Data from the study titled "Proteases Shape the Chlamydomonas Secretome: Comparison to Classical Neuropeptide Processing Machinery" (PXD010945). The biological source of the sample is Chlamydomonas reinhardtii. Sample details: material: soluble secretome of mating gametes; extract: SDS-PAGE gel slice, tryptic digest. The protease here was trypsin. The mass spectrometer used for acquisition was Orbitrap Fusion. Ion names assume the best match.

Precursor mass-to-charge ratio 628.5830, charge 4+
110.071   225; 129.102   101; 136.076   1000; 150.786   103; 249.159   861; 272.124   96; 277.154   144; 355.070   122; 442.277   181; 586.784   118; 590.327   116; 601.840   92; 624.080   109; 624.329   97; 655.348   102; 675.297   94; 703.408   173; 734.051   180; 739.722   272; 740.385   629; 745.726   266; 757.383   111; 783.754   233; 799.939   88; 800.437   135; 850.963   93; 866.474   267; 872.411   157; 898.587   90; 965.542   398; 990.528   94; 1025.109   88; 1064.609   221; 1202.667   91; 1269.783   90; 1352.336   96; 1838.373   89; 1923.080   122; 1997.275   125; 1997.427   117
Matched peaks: y5 590.327, y6 703.408, y7 866.474, y8 965.542, y9 1064.609, y14^2 799.939, y20^3 745.726, b2 277.154, a2 249.159, parent-H2O^4 624.080, parent-NH3^4 624.329, imm H 110.071, imm Y 136.076, y14^2 iso1 800.437
First choice: YLQQAAHTPNSVHVVYINTSLR (probable)
Theoretical neutral mass: 2510.3030 Da
Backbone bonds with an ion: 7 of 21
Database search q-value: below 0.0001
Order taken from the database: Y1-L2, Q3-T8, P9-H13, N18-R22